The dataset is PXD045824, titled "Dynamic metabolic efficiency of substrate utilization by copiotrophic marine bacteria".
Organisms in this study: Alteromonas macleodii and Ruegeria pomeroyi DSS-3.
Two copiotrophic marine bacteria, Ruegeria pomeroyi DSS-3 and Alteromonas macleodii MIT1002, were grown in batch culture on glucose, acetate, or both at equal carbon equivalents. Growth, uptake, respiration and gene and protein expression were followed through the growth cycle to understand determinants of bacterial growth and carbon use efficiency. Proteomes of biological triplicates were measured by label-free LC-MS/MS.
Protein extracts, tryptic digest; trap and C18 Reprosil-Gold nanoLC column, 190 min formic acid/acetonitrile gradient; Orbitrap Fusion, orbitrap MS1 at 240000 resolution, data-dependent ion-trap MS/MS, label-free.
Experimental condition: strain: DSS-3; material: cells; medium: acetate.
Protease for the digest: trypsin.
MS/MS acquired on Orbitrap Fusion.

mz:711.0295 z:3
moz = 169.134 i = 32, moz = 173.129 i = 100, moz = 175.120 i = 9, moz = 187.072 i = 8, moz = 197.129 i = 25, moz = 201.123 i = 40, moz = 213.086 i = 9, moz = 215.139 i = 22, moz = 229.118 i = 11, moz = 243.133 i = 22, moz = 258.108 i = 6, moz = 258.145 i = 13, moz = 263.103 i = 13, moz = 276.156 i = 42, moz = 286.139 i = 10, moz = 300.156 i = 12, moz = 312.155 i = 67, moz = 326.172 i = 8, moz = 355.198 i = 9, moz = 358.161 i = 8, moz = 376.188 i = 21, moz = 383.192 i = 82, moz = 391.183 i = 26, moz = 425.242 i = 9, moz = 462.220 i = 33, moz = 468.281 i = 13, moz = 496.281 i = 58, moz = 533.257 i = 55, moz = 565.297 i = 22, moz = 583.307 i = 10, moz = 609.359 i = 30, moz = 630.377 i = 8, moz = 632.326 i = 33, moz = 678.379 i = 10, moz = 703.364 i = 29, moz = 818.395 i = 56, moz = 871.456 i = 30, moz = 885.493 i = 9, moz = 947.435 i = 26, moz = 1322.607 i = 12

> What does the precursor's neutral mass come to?
2130.067 Da, i.e. (m/z − 1.00728) × 3.

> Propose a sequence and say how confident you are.
SLPVDAIIFDLEDAVAADEK
Conf.: 0.99

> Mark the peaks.
169.134 [internal PV-CO], 173.129 [a2], 187.072 [internal DA], 197.129 [internal PV], 201.123 [b2], 215.139 [internal LE-CO], 229.118 [internal DL], 243.133 [internal LE], 258.108 [internal AAD], 258.145 [y2-H2O], 263.103 [internal FD], 276.156 [y2], 286.139 [internal VDA], 300.156 [internal DAI], 312.155 [internal PVD], 358.161 [internal DLE], 376.188 [internal IFD], 383.192 [internal PVDA], 391.183 [y3], 425.242 [internal LPVD], 462.220 [y4], 533.257 [y5], 565.297 [b6-H2O], 583.307 [b6], 609.359 [internal PVDAII], 632.326 [y6], 678.379 [b7-H2O], 703.364 [y7], 818.395 [y8], 947.435 [y9], 1322.607 [y12]

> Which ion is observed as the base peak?
What appears at m/z 173.129 is a2, namely the first 2 residues (SL), charge 1+, minus CO.

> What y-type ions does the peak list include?
y2, y3, y4, y5, y6, y7, y8, y9 and y12.